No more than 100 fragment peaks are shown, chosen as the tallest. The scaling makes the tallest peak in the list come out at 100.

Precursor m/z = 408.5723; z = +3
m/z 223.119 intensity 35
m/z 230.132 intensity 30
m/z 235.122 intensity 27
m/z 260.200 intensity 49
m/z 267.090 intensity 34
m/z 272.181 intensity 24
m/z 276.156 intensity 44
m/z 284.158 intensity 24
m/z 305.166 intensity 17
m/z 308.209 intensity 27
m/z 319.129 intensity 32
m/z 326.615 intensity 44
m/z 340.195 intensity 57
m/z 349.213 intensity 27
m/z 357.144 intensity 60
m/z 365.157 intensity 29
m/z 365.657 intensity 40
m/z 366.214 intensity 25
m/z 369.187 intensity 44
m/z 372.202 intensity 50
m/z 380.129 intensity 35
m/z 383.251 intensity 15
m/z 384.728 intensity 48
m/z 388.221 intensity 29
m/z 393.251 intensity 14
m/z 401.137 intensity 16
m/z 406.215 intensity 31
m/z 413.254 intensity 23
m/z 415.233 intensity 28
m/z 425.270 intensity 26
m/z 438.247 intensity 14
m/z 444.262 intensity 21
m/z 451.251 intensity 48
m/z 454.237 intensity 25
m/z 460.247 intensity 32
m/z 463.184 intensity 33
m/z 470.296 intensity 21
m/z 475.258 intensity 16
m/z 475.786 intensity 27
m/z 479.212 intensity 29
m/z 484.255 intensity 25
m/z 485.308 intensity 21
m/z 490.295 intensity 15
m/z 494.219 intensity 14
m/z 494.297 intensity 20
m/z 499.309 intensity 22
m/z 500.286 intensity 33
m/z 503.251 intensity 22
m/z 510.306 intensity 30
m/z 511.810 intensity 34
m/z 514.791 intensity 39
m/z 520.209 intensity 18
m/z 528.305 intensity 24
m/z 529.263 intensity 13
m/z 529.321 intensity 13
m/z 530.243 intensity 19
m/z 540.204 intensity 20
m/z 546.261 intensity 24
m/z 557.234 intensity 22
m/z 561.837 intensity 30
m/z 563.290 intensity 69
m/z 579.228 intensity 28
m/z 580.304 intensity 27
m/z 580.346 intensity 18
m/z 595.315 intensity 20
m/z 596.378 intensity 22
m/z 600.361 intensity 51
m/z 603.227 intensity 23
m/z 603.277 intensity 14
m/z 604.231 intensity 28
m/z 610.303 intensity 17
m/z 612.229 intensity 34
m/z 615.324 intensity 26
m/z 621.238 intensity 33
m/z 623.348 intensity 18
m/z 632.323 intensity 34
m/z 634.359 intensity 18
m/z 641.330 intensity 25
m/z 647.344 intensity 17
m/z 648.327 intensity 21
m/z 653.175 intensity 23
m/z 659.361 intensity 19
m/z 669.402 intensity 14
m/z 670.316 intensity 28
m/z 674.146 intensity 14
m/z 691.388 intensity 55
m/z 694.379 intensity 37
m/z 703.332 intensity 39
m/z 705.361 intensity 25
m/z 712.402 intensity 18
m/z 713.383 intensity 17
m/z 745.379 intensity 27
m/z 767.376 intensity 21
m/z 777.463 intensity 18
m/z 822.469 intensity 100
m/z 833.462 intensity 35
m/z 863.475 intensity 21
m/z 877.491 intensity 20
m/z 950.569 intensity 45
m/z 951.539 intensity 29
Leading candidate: TTAKKAEAYLK [good, 90%]
Mods: none
Elemental formula: C55H94N14O17
Theoretical neutral mass: 1222.6921 Da
Explained intensity: 13%
Bond coverage: 7 of 10
Observed mass: 1222.695 Da
Order not shown by the fragments: T2-A3, A8-Y9, L10-K11
Ions assigned:
y2 +LK 260.200
y4 +AY 494.297
y5 +E 623.348
y6 +A 694.379
y7 +K 822.469
y8 +K 950.569
y8^2 475.786
y10^2 +TA 561.837
b7-H2O 712.402
b7-NH3 713.383

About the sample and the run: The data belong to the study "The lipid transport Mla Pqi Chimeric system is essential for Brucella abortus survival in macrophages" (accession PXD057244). The sample was sourced from Brucella abortus. Experimental condition: material: cell lysate; extract: Strep-tag affinity pull-down of MpcA (MagStrep XT beads). Protease used: trypsin. Which instrument? timsTOF Pro.